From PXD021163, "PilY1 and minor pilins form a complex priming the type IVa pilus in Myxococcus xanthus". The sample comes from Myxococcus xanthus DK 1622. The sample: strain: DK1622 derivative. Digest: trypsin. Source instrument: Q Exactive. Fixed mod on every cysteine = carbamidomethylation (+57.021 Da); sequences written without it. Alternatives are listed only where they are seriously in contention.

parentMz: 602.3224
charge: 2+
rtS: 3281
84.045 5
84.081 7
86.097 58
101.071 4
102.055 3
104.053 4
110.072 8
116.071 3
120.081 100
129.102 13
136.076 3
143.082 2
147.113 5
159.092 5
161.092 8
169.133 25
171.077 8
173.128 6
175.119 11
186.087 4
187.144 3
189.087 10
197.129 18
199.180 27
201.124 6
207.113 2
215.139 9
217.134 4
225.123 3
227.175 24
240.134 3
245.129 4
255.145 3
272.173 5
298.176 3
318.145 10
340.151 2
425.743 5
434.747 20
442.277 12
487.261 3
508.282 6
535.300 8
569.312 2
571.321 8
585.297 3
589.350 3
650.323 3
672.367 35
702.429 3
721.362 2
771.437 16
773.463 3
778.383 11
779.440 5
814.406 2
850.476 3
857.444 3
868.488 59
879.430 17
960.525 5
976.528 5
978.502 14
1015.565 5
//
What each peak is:
- 175.12: y1
- 272.17: y2
- 442.28: y4
- 571.32: y5
- 672.37: y6
- 771.44: y7
- 868.49: y8
- 434.75: y8^2
- 1015.57: y9
- 508.28: y9^2
- 189.09: b2
- 255.15: y2-NH3
- 850.48: y8-H2O
- 425.74: y8-H2O^2
- 171.08: b2-H2O
- 318.15: b3-H2O
- 161.09: a2
- 169.13: PV-CO internal
- 173.13: VT-CO internal
- 197.13: PV internal
- 201.12: VT internal
- 217.13: FP-CO internal
- 245.13: FP internal
- 298.18: PVT internal
- 84.05: imm E-H2O
- 86.10: imm L/I
- 102.06: imm E
- 120.08: imm F
Sequence: TSFPVTEGLPR
Estimated confidence: high
Alternative assignments: none found
Molecular formula: C54H86N14O17; Theoretical neutral mass: 1202.6295 Da; Intensity explained: 67%; Cleavages seen: 8 of 10; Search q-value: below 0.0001; Protein match: Non-ribosomal peptide synthetase/polyketide synthase (MXAN_3779, Q1D5W2); Species: Myxococcus xanthus; Measured neutral mass: 1202.630 Da
Probable second peptide in the scan: ILVTGADGFVGR, charge 2, m/z 602.84; its peaks: b2 227.18, y5 535.30, y6 650.32, y7 721.36, y8 778.38, y9 879.43, y10 978.50